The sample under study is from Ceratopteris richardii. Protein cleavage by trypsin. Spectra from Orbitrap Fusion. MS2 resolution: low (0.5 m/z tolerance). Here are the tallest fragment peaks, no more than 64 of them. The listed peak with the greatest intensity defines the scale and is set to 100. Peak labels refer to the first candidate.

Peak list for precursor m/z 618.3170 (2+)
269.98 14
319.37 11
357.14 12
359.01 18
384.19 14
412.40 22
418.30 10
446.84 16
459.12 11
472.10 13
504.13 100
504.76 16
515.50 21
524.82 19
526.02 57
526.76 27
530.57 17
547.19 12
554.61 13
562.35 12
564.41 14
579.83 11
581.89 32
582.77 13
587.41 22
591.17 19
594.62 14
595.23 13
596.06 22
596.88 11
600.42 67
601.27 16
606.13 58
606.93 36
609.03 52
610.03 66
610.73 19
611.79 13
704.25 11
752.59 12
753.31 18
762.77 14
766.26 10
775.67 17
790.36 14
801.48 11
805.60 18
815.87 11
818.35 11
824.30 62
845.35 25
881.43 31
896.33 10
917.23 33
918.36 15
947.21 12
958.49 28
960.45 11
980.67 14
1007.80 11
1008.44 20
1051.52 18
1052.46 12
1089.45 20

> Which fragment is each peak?
418.30 y4 | 824.30 y7 +DQY | 1051.52 y9 +NL | 412.40 b4 | 818.35 b7 +DQY | 1089.45 b10 +EAA | 384.19 a4 | 609.03 precursor-H2O 2+ | 1052.46 y9 iso1

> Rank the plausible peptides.
#1 ALNLDQYEAAK (0.98)

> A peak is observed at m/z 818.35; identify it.
That's b7 at m/z 818.35, in other words the first 7 residues (ALNLDQY), charge 1+.

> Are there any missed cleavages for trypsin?
There are none.

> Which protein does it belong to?
UVR domain-containing protein (KP509_05G055800, A0A8T2UT80), residues 119 to 129.